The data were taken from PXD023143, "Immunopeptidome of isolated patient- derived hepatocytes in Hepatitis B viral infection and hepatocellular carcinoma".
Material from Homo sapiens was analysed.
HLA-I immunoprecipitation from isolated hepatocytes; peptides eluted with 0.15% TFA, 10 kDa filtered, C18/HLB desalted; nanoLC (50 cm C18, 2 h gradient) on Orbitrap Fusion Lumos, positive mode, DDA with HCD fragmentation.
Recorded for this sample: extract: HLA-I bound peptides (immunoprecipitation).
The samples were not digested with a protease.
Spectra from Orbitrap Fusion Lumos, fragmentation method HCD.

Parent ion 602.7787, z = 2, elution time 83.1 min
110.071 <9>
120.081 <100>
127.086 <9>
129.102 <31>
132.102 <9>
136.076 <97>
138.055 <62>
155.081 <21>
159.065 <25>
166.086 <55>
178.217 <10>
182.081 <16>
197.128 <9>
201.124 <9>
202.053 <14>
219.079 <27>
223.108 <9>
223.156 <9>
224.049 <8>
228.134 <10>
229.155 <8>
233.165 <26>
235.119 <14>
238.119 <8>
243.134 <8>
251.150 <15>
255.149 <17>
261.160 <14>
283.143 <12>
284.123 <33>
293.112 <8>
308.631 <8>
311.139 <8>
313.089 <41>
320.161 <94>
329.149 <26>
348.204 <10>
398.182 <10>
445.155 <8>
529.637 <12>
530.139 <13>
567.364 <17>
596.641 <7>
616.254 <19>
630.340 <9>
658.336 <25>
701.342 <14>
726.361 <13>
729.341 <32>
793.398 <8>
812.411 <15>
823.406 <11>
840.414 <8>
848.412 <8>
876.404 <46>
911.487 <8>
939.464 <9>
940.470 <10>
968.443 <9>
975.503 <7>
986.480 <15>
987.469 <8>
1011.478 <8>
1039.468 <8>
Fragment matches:
166.086: y1
329.149: y2
726.361: y5
823.406: y6
986.480: y7
219.079: b2
616.254: b5
308.631: b5++
729.341: b6
876.404: b7
1039.468: b8
311.139: y2-H2O
155.081: b2-CH4SO
812.411: b7-CH4SO
701.342: a6
848.412: a7
1011.478: a8
348.204: internal PHI
398.182: internal YPH
658.336: internal PHIFY
110.071: imm. H
120.081: imm. F
136.076: imm. Y
Likeliest peptide: AM[Oxidation]YPHIFYF - 99%
Modified residues: oxidation on M2 | Calculated monoisotopic mass: 1203.5423 Da | Mass error: +0.5 ppm | Explained intensity: 47% | Backbone bonds with an ion: 7 of 8 | Neutral mass: 1203.543 Da | Stretches of unproven order: A1-M2